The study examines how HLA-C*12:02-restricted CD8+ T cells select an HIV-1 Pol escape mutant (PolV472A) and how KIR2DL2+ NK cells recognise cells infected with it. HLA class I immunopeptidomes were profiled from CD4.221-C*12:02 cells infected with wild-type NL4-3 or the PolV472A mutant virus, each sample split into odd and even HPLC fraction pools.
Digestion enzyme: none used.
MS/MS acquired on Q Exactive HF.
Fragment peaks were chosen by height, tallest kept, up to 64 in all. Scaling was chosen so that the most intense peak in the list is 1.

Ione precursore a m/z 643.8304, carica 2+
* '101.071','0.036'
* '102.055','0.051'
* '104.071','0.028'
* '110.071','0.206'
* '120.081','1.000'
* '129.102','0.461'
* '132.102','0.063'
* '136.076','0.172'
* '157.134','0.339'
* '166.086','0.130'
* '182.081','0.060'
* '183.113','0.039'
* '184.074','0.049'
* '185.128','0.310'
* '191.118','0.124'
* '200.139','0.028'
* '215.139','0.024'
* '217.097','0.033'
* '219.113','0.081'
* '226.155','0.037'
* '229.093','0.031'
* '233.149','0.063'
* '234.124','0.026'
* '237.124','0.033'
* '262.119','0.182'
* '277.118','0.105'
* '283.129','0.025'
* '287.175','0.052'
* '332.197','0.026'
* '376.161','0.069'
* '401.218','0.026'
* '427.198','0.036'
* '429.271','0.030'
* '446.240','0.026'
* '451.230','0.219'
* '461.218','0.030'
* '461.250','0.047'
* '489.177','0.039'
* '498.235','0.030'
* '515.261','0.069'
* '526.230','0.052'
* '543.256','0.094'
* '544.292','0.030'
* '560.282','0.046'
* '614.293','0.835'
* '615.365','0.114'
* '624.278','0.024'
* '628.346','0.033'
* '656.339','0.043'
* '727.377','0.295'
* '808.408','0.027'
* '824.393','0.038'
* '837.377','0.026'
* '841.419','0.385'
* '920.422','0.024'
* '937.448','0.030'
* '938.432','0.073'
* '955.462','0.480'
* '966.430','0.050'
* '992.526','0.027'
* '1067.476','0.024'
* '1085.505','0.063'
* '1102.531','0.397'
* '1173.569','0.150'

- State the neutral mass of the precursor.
  Evaluating 2 × (m/z − 1.00728) gives 1285.646 Da.

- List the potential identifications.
  LAFNNIYREF
Probability: 99%

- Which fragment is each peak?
  102.055 [immonium E], 120.081 [immonium F], 136.076 [immonium Y], 157.134 [a2], 166.086 [y1], 185.128 [b2], 191.118 [internal AF-CO], 219.113 [internal AF], 229.093 [internal NN], 234.124 [internal FN-CO], 262.119 [internal FN], 277.118 [y2-H2O], 332.197 [b3], 376.161 [internal FNN], 446.240 [b4], 451.230 [y3], 543.256 [b5-NH3], 560.282 [b5], 614.293 [y4], 656.339 [b6-NH3], 727.377 [y5], 824.393 [y6-NH3], 841.419 [y6], 937.448 [y7-H2O], 938.432 [y7-NH3], 955.462 [y7], 992.526 [b8], 1085.505 [y8-NH3], 1102.531 [y8], 1173.569 [y9]

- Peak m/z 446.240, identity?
  For m/z 446.240, the assignment is b4: the first 4 residues (LAFN), charge 1+.

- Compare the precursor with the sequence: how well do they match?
  Theoretical m/z 643.8300; mass error +0.6 ppm.

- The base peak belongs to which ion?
  For m/z 120.081, the assignment is immonium F: the immonium ion of phenylalanine.

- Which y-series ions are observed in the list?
  y1, y3, y4, y5, y6, y7, y8 and y9.